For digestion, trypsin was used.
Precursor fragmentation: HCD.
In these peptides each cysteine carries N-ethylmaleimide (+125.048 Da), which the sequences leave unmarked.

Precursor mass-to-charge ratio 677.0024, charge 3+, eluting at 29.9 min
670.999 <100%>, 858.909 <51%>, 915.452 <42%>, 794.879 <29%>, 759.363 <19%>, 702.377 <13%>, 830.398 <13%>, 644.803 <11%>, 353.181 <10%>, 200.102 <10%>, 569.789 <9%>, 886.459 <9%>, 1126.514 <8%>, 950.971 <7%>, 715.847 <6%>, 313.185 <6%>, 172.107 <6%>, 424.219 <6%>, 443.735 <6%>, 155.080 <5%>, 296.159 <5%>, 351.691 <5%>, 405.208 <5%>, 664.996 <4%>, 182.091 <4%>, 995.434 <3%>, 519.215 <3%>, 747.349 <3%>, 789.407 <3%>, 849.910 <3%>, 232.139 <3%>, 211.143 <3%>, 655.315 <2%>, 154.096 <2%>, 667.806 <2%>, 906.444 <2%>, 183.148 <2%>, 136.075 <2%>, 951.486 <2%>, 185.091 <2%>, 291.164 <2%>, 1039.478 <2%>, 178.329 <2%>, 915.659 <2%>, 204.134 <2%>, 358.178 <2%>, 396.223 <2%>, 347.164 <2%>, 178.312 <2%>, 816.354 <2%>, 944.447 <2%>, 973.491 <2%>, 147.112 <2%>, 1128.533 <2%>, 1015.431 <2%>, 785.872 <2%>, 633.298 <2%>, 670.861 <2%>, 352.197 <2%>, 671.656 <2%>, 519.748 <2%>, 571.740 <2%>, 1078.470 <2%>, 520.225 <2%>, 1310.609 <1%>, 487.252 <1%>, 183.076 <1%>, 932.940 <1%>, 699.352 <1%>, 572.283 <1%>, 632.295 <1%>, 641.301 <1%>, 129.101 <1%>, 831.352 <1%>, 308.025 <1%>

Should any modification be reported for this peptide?
No, there is none to report.

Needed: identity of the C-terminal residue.
K, that is, lysine.

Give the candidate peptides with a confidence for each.
QALGAASGRDESPSPSINSGK [confident, 99%]

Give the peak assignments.
mz,ion
671.00,precursor-H2O(3+)
858.91,y18(2+)
915.45,y19(2+)
794.88,y16(2+)
759.36,y15(2+)
702.38,y7
830.40,y17(2+)
353.18,b4-NH3
200.10,b2
886.46,y9
1126.51,b12-NH3
950.97,y20(2+)
715.85,y14(2+)
313.19,b3
172.11,a2
424.22,b5-NH3
443.74,y9(2+)
296.16,b3-NH3
351.69,y7(2+)
405.21,y4
182.09,b2-H2O
747.35,b16-H2O(2+)
789.41,y8
849.91,y18-H2O(2+)
655.32,b14-H2O(2+)
906.44,y19-H2O(2+)
185.09,int(SP)
291.16,y3
1039.48,b11-NH3
204.13,y2
973.49,y10
147.11,y1
785.87,y16-H2O(2+)
352.20,b4-H2O
519.75,b11-H2O(2+)
1310.61,b14-NH3
487.25,y10(2+)
183.08,b2-NH3
932.94,b20-H2O(2+)
129.10,y1-H2O